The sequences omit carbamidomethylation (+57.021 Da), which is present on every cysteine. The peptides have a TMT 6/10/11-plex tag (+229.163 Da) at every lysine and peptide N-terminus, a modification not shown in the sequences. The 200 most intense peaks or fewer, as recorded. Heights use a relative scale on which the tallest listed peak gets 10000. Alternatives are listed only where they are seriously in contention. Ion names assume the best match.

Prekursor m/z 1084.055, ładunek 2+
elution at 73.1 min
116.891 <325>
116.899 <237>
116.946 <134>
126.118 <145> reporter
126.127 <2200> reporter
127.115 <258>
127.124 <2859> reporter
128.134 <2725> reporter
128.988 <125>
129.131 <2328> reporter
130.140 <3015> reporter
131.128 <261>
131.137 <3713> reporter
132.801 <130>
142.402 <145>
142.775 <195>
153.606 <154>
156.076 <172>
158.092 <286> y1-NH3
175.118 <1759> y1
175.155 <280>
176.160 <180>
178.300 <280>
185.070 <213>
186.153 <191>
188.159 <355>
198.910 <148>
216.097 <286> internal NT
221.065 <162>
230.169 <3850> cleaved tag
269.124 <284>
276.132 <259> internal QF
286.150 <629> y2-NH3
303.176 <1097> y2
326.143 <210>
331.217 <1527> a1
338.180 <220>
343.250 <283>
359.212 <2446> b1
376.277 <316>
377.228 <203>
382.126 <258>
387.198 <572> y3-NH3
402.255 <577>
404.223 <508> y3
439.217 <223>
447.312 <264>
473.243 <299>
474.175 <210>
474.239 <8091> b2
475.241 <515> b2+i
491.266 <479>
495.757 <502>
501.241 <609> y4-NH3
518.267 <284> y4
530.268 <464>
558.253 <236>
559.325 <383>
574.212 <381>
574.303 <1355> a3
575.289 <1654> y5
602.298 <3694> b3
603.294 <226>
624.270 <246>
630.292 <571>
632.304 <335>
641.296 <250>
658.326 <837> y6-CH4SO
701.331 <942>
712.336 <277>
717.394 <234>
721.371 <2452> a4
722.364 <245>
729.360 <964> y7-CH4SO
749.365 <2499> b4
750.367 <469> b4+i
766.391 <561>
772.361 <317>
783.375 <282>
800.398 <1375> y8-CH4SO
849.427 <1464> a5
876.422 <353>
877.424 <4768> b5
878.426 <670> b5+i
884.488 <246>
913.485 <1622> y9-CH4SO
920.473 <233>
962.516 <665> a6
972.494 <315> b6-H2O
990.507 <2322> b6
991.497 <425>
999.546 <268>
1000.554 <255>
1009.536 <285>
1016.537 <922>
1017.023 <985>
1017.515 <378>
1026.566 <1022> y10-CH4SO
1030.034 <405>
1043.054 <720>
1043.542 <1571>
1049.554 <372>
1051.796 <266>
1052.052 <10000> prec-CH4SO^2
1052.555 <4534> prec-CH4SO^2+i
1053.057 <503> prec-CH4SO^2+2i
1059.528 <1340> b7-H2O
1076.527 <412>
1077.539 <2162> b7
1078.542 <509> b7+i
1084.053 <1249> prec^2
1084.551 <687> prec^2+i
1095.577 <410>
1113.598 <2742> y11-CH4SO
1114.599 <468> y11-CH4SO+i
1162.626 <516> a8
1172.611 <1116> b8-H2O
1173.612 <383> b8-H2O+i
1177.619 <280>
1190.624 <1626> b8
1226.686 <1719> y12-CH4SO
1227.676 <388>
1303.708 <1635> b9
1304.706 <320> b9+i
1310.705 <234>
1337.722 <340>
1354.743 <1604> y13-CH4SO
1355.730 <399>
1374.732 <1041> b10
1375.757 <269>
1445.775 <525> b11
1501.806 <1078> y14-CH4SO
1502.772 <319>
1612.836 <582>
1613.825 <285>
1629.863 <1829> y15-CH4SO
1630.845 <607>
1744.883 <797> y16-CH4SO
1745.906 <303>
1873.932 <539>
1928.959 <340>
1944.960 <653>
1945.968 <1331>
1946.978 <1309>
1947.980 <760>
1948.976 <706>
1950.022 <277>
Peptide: EDQFQLSLLAAM(+15.99)GNTQR
Match probability: 99%
Not ruled out: nothing close
PTMs: oxidation on M12
Elemental formula: C89[13C]4H152N25[15N]O31S
Calculated monoisotopic mass: 2166.0942 Da
Explained intensity: 76%
Bonds covered: 16 of 16

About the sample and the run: The study covers Homo sapiens and Mus musculus. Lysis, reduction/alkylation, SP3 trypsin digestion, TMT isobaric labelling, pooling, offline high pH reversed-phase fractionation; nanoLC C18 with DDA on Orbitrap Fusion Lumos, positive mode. The sample: method: TMT isobaric labelling, high pH reversed-phase fractionation, nanoLC-MS/MS DDA; fraction: fraction 11. The enzyme used for digestion was trypsin. Acquired with HCD fragmentation.